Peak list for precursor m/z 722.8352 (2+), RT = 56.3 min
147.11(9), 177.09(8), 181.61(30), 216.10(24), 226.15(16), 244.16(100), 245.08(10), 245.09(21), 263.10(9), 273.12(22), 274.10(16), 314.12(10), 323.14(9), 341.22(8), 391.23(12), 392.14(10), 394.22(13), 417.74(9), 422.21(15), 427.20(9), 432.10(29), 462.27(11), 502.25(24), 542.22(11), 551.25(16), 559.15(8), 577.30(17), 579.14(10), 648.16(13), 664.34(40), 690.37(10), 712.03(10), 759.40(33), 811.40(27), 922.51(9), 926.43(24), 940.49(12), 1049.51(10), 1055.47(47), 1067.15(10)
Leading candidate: HNAVEIFDEVNTG
Estimated probability: 99%
Theoretical neutral mass: 1443.6630 Da; Mass error: -5.0 ppm; Share of listed intensity explained: 34%; Backbone bonds with an ion: 8 of 12; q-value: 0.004; Observed mass: 1443.656 Da
What each peak is: y2+ (177.09), b3+ (323.14), b4+ (422.21), b5+ (551.25), b6+ (664.34), b7+ (811.40), b8+ (926.43), b9+ (1055.47), y3-H2O+ (273.12), y3-NH3+ (274.10), a4+ (394.22), internal FDE (392.14)

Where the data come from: Digestion protease: trypsin. Acquired on Orbitrap Fusion Lumos with HCD.